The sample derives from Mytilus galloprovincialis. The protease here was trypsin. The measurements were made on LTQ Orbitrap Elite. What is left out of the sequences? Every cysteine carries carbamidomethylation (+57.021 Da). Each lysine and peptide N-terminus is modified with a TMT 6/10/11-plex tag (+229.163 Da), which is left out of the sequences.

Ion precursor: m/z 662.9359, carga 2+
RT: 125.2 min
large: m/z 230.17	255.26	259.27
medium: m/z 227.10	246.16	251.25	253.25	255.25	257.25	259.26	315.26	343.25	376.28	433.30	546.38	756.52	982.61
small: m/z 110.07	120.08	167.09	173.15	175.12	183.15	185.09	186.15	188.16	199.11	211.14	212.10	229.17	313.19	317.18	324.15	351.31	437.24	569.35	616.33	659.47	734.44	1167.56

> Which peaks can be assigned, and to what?
376.28 → y1 +K
433.30 → y2 +G
546.38 → y3 +L
659.47 → y4 +I
756.52 → y5 +P
982.61 → y7 +PE
343.25 → b1 +I
569.35 → b3 +PE
315.26 → a1
324.15 → int. PEP
437.24 → int. PEPI
230.17 → cleaved tag

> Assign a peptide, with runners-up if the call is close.
IPEPILGK
Confidence in the match: 99%
Could also be: none in contention

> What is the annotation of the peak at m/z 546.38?
The ion y3 gives the peak at m/z 546.38; it corresponds to the last 3 residues (LGK), charge 1+.

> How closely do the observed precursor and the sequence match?
Calculation gives m/z 662.9339, hence an error of +3.1 ppm.